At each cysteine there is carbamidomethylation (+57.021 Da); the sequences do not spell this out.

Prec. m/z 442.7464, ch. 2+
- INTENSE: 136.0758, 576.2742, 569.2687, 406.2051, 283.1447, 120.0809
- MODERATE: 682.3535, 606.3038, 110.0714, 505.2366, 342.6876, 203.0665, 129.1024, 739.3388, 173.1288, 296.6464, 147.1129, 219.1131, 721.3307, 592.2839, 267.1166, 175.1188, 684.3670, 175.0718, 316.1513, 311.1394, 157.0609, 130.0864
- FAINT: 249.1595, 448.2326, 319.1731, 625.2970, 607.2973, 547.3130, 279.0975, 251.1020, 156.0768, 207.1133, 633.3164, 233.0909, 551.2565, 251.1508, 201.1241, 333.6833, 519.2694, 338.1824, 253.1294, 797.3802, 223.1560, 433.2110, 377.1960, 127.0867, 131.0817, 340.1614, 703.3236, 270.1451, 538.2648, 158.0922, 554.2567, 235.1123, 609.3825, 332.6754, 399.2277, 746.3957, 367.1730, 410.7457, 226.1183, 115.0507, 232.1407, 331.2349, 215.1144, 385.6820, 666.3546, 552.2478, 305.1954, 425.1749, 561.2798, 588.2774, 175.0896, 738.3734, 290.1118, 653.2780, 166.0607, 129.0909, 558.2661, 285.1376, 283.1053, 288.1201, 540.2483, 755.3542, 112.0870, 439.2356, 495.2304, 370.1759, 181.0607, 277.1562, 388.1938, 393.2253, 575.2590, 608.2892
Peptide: SLHTDALK, high
Chemical formula: C38H65N11O13; Monoisotopic mass: 883.4763 Da; Mass error: +2.2 ppm; Matched intensity: 17%; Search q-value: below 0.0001; Protein match: Inactive tyrosine-protein kinase PEAK1 (Peak1, Q69Z38); Position in protein: 1281-1288; Organism: Mus musculus; Observed mass: 883.478 Da
Interpreted peaks:
110.0714	imm. H
342.6876	y6^2
129.1024	y1-H2O
173.1288	a2
147.1129	y1
684.3670	y6
130.0864	y1-NH3
625.2970	b6
547.3130	y5
201.1241	b2
333.6833	y6-H2O^2
338.1824	b3
554.2567	b5
399.2277	y7^2
331.2349	y3
666.3546	y6-H2O
738.3734	b7
439.2356	b4

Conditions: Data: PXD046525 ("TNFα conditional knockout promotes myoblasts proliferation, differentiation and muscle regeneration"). Taxon: Mus musculus. Experimental condition: material: primary myoblasts; genotype: floxed control (Tnf flox); time: 2 days differentiation; extract: nuclear protein fraction. The sample was digested using trypsin. Instrument and fragmentation method: Orbitrap Exploris 480, HCD.